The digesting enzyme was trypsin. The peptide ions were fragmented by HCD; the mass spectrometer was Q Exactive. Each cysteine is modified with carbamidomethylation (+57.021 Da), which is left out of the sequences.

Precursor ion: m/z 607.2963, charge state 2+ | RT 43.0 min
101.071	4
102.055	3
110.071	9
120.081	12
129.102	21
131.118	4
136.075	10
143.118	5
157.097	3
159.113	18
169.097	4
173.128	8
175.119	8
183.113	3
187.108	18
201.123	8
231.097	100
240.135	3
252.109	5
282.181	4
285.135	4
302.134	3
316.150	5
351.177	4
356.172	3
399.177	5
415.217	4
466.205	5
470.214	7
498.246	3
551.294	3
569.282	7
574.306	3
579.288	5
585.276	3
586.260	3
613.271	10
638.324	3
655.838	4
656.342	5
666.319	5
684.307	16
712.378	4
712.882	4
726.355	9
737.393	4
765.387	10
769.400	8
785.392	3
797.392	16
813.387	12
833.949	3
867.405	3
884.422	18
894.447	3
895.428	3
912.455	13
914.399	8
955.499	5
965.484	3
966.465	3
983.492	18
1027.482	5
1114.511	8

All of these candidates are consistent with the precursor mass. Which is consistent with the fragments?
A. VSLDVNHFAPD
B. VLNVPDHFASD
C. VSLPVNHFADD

A, which is VSLDVNHFAPD. How many b and y ions match? 11 for A, 1 for B and 4 for C.

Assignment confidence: 99%
Fragment matches: 110.071: H immonium | 120.081: F immonium | 159.113: a2 | 169.097: b2-H2O | 173.128: internal-SL-CO | 183.113: internal-SL-H2O | 187.108: b2 | 201.123: internal-SL | 231.097: y2 | 252.109: internal-NH | 282.181: b3-H2O | 285.135: internal-HF | 302.134: y3 | 316.150: internal-SLD | 351.177: internal-VNH | 356.172: internal-HFA | 399.177: internal-NHF | 415.217: b4 | 466.205: internal-DVNH | 470.214: internal-NHFA | 498.246: internal-VNHF | 586.260: y5 | 737.393: a7 | 765.387: b7 | 894.447: b8-H2O | 895.428: b8-NH3 | 912.455: b8 | 914.399: y8 | 955.499: a9 | 965.484: b9-H2O | 966.465: b9-NH3 | 983.492: b9 | 1027.482: y9 | 1114.511: y10